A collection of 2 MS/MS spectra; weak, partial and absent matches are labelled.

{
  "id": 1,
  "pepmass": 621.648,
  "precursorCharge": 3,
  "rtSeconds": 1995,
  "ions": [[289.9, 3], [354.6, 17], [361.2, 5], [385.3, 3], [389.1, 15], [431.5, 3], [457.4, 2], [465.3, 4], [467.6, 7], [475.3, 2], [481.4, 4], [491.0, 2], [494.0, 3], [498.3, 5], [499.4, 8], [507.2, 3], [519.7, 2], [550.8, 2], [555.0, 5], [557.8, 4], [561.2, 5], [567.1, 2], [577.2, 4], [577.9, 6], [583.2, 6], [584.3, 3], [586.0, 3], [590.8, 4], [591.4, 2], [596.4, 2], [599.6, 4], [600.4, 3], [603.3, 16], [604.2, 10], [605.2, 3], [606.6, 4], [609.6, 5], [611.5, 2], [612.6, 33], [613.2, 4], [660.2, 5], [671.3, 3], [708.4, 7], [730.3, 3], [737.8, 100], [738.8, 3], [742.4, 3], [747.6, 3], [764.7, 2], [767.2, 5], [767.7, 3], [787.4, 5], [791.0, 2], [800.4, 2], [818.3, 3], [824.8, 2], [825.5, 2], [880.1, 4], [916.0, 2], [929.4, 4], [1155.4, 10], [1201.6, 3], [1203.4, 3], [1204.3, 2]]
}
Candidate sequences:
1. GECVPGEQEPEPILIPR [confident]
Monoisotopic mass: 1861.9244 Da; Explained intensity: 42%
Labelled peaks:
289.9  b3
354.6  y6^2
385.3  y3
389.1  b4
498.3  y4
596.4  y10^2
611.5  y5
708.4  y6
737.8  y13^2
929.4  b9
1155.4  b11

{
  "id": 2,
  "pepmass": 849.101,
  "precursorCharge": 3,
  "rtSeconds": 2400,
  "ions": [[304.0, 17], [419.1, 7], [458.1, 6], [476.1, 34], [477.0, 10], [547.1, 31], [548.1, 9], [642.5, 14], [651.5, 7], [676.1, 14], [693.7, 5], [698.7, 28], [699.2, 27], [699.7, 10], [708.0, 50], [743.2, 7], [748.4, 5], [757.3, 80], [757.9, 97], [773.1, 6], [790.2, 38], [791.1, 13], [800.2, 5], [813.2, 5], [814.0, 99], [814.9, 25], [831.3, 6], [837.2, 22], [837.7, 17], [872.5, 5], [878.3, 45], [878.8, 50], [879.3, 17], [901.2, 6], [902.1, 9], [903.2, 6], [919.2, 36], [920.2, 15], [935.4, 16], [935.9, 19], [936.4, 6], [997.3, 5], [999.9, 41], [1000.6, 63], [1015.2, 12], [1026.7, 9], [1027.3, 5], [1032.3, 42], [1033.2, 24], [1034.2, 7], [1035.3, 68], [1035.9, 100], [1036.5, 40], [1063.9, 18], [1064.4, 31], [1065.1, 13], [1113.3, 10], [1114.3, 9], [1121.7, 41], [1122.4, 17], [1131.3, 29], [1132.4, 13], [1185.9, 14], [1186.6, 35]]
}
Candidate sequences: unidentified

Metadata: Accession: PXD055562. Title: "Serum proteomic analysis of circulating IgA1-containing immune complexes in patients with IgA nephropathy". This one is from Homo sapiens. The study asks which serum proteins travel with IgA1 in circulating immune complexes in IgA nephropathy. Serum IgA1 from patients and healthy controls was purified and separated by size exclusion chromatography into three molecular forms: immune complexes, polymeric IgA1 and monomeric IgA1. Each form was proteolytically digested and its proteome profiled by LC-MS. Peptides were generated by digestion with trypsin. The instrument in this experiment was LTQ Orbitrap Velos. Fragment m/z values are accurate only to about 0.5.